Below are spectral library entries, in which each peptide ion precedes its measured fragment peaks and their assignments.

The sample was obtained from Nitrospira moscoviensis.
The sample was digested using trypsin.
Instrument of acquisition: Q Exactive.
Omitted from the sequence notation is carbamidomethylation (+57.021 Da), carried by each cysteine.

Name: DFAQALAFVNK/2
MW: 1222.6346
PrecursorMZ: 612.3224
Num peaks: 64
86.097 15 L/I immonium
88.040 3 a(1)
89.071 5
91.057 6
101.071 11 Q immonium
110.071 9
120.080 31 F immonium
129.102 17 y(1)-H2O
130.065 3
130.086 4 y(1)-NH3
147.112 9 y(1)
167.055 6
175.086 6
175.119 4
183.075 6
185.127 7 int. AL
191.117 4 int. FA-CO
200.102 18 int. AQ
217.097 3
219.112 8 int. FA
219.148 4
226.118 8
235.106 100 a(2)
239.094 14
241.091 6
243.144 4 y(2)-H2O
244.127 7 y(2)-NH3
256.164 8 int. ALA
261.154 31 y(2)
263.101 44 b(2)
271.139 8 int. AQA
285.007 8
287.004 6
296.159 4
299.061 10
301.057 8
313.185 4 int. QAL
318.180 3 int. AFV
332.196 7 int. LAF
334.138 12 b(3)
351.165 3
355.068 19
357.066 34
358.065 6
360.222 15 y(3)
367.196 8
375.078 3
375.237 3
384.222 3 int. AQAL
403.228 5
420.994 5
436.749 3
462.196 3 b(4)
502.299 2
507.290 12 y(4)
514.263 4
533.234 2 b(5)
578.326 12 y(5)
663.352 4
691.411 10 y(6)
762.444 16 y(7)
873.477 5 y(8)-NH3
890.499 3 y(8)
961.539 5 y(9)
Certainty: 99%

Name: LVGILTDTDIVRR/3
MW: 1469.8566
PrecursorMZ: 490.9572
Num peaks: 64
104.053 5
110.071 2
112.087 5 R-NH3 immonium
120.081 12
129.102 31
130.065 3
143.117 31 int. GI-CO
143.128 2
159.091 7
171.112 18 int. GI
175.118 38 y(1)
185.164 100 a(2)
187.144 6 int. LT-CO
199.180 2
213.159 26 b(2)
215.138 6 int. LT
216.134 3
217.081 6 int. TD
239.174 3
246.090 2
249.122 6
270.180 18 b(3)
272.189 22 y(4)++
284.195 5 int. GIL
329.700 3 y(5)++
330.164 3 int. LTD
331.217 3 y(2)
342.106 2
355.269 2
359.132 3
380.226 51 y(6)++
380.274 3
387.271 2
413.258 4 y(3)-NH3
420.990 2
433.154 3 int. TDTD
437.738 6 y(7)++
488.264 12 y(8)++
526.343 5 y(4)-NH3
536.294 4 y(9)-NH3++
543.371 13 y(4)
544.804 36 y(9)++
601.349 6 y(10)++
601.843 5
603.342 2
607.840 3
620.851 4 y(11)-H2O++
629.856 73 y(11)++
641.367 4 y(5)-NH3
679.391 13 y(12)++
742.414 5 y(6)-NH3
759.434 4
819.412 2
857.447 9 y(7)-NH3
858.438 5
874.466 3 y(7)
914.473 3
915.475 3
933.496 3
958.493 10 y(8)-NH3
959.481 3
975.517 3 y(8)
1071.562 4
1084.575 3
Certainty: 99%

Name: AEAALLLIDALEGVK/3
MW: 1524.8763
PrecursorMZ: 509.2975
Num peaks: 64
120.081 16
123.080 9
129.102 33 y(1)-H2O
130.065 16
130.086 25 y(1)-NH3
133.085 69
147.112 33 y(1)
155.081 13
157.133 14 int. AL-CO
159.076 9 int. DA-CO
164.039 32
173.092 44 a(2)
177.111 23
185.127 33 int. AL
187.071 20 int. DA
199.179 30 int. LL-CO
201.086 46 b(2)
201.123 12 int. ID-CO
211.143 13
227.174 22 int. LL
229.118 20 int. ID
243.134 11 int. LE
246.180 11 y(2)
256.164 44 int. AAL
261.908 10
272.123 62 b(3)
282.144 8
295.088 13
296.096 11
298.211 16 int. ALL
300.152 37 int. IDA
303.201 63 y(3)
313.099 23
314.170 18 int. ALE
315.167 8 a(4)
327.115 10
339.203 13
340.185 19
343.159 39 b(4)
367.195 15
369.246 24 int. AALL
371.189 8 int. ALEG
385.205 25 int. EAAL
411.221 28
414.234 15 y(4)-H2O
428.249 23 a(5)
432.244 34 y(4)
440.283 8
453.269 7
456.244 65 b(5)
480.281 11
483.236 8
486.217 15
498.288 10
524.305 16
541.335 11 a(6)
545.330 34 y(5)
569.326 41 b(6)
616.362 39 y(6)
713.375 7 y(7)-H2O
731.391 100 y(7)
844.475 42 y(8)
845.463 15
957.543 12
Certainty: 99%